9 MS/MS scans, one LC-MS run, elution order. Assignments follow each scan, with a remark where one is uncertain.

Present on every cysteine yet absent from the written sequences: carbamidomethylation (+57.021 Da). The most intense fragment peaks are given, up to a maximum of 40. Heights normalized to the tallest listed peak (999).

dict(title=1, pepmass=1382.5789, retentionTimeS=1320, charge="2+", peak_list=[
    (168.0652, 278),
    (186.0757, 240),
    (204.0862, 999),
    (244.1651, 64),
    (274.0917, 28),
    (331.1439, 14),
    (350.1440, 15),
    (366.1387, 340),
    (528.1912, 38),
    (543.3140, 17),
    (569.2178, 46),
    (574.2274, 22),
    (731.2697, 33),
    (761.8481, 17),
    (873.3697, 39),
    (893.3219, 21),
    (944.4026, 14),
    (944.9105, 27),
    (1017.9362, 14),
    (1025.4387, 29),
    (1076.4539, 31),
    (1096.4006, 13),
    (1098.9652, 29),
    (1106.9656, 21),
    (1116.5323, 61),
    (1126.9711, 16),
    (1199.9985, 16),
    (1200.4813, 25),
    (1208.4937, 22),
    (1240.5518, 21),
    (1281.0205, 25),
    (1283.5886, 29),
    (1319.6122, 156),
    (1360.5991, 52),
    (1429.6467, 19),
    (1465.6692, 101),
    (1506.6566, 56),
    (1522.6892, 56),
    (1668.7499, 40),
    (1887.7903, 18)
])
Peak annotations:
- 244.1651: y2
- 543.3140: y5
- 574.2274: b5
- 873.3697: b8
- 168.0652: HexNAc-2H2O
- 186.0757: HexNAc-H2O
- 204.0862: HexNAc
- 366.1387: HexHexNAc
- 528.1912: Hex2HexNAc
- 761.8481: Y2++
- 1116.5323: Y0
- 1319.6122: Y1
- 1465.6692: Y1+Fuc
- 1522.6892: Y2
- 1668.7499: Y2+Fuc
- 331.1439: int CGI
Interpretation: N(HexNAc5Hex3Fuc1)ECGILADPK
Reliability: fairly high
Alternative assignments: -
Chemical formula: C110H182N18O61S
Precursor error: +0.7 ppm
Measured neutral mass: 2763.143 Da

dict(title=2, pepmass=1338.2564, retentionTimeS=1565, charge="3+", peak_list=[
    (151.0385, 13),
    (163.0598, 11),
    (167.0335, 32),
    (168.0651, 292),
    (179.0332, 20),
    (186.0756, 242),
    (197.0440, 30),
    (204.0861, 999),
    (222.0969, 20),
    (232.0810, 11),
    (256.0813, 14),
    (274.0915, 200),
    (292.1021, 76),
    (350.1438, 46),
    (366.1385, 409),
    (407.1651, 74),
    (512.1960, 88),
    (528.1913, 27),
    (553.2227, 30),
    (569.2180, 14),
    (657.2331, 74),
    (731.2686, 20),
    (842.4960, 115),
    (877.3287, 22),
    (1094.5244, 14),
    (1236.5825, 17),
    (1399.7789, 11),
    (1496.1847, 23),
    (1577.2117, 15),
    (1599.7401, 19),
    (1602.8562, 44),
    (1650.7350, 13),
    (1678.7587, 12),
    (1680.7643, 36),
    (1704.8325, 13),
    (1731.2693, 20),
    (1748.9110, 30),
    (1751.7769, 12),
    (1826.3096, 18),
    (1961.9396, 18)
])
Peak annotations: none made
Interpretation: not identified
Measured neutral mass: 4011.747 Da

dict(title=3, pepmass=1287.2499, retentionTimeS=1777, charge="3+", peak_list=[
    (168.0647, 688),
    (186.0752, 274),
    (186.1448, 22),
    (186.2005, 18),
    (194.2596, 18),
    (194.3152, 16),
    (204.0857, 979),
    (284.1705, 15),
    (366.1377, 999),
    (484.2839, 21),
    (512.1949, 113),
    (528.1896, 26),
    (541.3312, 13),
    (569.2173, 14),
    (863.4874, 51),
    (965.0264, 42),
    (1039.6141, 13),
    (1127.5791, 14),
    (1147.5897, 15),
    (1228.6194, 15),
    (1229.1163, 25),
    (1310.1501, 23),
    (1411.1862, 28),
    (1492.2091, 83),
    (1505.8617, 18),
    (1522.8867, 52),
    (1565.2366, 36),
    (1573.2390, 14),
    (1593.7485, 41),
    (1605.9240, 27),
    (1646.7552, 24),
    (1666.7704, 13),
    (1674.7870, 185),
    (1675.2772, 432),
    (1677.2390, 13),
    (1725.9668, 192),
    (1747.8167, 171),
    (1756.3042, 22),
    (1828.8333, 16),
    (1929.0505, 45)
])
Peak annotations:
- 284.1705: y2
- 484.2839: y4
- 541.3312: b6
- 1039.6141: b11
- 168.0647: HexNAc-2H2O
- 186.0752: HexNAc-H2O
- 204.0857: HexNAc
- 366.1377: HexHexNAc
- 512.1949: HexHexNAcFuc
- 528.1896: Hex2HexNAc
- 863.4874: Y1++
- 965.0264: Y2++
- 1522.8867: Y0
- 1725.9668: Y1
- 1929.0505: Y2
Interpretation: VVTVAALGTN(HexNAc6Hex6Fuc1)ISIHK
Reliability: fairly high
Alternative assignments: -
Chemical formula: C158H267N25O84
Precursor error: -2.9 ppm
Measured neutral mass: 3858.728 Da

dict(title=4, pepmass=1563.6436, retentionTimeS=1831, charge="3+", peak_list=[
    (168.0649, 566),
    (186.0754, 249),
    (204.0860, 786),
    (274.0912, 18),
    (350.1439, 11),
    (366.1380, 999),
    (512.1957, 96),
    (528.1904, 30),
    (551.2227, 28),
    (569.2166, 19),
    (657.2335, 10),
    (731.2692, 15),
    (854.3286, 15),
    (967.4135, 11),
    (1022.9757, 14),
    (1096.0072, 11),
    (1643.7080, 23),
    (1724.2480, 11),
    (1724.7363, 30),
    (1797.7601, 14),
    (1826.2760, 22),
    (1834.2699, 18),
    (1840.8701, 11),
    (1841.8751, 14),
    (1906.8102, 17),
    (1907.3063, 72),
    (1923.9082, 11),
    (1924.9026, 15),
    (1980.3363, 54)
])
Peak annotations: none made
Interpretation: no confident match
Measured neutral mass: 4687.909 Da

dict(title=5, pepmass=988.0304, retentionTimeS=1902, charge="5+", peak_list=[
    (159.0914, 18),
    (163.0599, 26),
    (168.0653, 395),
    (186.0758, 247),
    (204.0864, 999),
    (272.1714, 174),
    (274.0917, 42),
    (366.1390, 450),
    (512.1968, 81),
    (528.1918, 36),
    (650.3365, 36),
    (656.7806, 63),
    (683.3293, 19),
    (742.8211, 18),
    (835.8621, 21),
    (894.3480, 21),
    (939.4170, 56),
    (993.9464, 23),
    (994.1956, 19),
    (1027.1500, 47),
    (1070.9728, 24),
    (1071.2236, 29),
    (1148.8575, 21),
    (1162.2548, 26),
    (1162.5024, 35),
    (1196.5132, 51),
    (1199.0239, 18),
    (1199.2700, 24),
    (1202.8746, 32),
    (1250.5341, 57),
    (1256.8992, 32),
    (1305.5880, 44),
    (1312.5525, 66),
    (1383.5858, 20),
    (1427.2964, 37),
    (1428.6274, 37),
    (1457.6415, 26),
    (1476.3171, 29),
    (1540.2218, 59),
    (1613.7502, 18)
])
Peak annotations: none made
Interpretation: no reliable match
Measured neutral mass: 4935.116 Da

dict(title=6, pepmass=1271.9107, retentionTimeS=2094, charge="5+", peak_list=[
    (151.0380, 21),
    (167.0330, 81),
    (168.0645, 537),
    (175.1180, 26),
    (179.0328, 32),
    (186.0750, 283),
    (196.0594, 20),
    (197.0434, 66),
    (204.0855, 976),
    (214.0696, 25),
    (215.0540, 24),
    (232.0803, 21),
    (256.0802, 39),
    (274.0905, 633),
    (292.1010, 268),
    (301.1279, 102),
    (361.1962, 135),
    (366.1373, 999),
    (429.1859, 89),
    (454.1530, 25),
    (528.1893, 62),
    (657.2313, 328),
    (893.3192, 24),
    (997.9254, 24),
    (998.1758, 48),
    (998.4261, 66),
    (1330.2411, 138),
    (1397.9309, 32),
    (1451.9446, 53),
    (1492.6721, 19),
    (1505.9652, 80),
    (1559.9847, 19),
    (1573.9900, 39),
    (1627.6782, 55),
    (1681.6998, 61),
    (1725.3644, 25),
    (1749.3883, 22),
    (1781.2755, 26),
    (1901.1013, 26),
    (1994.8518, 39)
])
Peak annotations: none made
Interpretation: unknown
Measured neutral mass: 6354.517 Da

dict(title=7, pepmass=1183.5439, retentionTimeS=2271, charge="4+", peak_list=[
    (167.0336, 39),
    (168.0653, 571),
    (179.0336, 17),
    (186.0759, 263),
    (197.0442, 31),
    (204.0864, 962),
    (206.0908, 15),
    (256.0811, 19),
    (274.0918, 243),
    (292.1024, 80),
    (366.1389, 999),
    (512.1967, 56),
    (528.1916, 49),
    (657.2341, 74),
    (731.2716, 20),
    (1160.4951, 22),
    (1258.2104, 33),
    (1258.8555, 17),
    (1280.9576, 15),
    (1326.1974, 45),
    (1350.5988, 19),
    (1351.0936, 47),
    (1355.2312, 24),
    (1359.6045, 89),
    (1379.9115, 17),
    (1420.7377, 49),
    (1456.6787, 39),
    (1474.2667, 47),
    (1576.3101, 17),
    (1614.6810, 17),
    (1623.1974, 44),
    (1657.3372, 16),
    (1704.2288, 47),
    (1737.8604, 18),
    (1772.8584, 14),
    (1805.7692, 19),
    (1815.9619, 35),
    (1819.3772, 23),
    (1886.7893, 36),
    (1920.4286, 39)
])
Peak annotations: none made
Interpretation: no reliable match
Measured neutral mass: 4730.146 Da

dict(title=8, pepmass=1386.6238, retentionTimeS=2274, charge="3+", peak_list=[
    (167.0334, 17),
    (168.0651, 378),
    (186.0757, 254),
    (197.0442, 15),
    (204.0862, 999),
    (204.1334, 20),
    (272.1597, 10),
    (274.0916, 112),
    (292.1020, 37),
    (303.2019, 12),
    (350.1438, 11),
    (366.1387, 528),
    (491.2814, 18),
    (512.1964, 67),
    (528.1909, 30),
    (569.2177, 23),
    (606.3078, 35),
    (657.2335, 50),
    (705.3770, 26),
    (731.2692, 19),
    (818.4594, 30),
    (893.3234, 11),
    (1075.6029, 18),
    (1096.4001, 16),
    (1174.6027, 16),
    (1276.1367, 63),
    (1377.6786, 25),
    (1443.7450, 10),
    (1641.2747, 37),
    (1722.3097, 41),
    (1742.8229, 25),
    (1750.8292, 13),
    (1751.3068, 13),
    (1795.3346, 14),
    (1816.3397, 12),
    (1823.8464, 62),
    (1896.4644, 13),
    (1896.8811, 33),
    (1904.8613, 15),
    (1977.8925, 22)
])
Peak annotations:
- 204.1334: y2
- 303.2019: y3
- 491.2814: y5
- 606.3078: y6
- 705.3770: y7
- 818.4594: y8
- 1075.6029: y11
- 272.1597: b3
- 168.0651: HexNAc-2H2O
- 186.0757: HexNAc-H2O
- 204.0862: HexNAc
- 366.1387: HexHexNAc
- 512.1964: HexHexNAcFuc
- 528.1909: Hex2HexNAc
- 1174.6027: Y0++
- 1276.1367: Y1++
- 1377.6786: Y2++
Interpretation: GLTLQNSQWMNGTVIVDSTVGK, glycosylated (about 1810 Da of glycan, composition uncertain)
Reliability: fairly high
Alternative assignments: -
Measured neutral mass: 4156.850 Da

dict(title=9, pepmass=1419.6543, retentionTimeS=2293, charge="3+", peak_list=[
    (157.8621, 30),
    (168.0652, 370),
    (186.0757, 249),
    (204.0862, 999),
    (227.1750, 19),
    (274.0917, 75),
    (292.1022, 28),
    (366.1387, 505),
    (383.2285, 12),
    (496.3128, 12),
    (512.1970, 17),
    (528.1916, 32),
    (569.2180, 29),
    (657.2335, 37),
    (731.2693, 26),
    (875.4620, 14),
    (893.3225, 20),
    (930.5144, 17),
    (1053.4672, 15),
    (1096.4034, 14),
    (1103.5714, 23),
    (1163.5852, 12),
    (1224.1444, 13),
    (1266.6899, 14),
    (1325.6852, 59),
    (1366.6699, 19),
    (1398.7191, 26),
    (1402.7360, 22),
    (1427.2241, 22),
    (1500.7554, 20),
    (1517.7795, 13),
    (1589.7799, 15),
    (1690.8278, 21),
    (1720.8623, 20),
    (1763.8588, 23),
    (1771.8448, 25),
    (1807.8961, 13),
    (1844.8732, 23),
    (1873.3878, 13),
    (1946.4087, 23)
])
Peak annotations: none made
Interpretation: not identified
Measured neutral mass: 4255.941 Da

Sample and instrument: Digestion enzyme: trypsin. Note that fragmentation was by HCD.